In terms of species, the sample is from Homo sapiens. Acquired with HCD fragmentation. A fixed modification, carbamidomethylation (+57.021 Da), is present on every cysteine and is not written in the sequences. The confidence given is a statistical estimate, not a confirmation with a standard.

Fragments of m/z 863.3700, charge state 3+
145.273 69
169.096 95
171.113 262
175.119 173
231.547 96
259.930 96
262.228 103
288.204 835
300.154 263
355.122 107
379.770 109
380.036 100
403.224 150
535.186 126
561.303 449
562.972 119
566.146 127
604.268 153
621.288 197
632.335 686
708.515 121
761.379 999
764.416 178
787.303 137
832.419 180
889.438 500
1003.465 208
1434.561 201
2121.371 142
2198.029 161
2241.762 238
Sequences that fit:
* VAEPAENEQDEQDENGAEASADLR via the M+1 peak	0.35
* VAEPAEN(+0.98)EQDEQDENGAEASADLR	0.20
* VAEPAENEQDEQ(+0.98)DENGAEASADLR	0.15
* VAEPAENEQ(+0.98)DEQDENGAEASADLR	0.15
Protein's organism: Homo sapiens; Precursor neutral mass: 2587.088 Da (M+1 peak)
Fragment matches, taking the likeliest candidate:
* 761.379 = y7
* 288.204 = y2
* 632.335 = y6
* 889.438 = y9
* 561.303 = y5
* 300.154 = b3
* 171.113 = b2
* 1003.465 = y10
* 832.419 = y8
* 175.119 = y1
* 403.224 = y3
* 169.096 = PA internal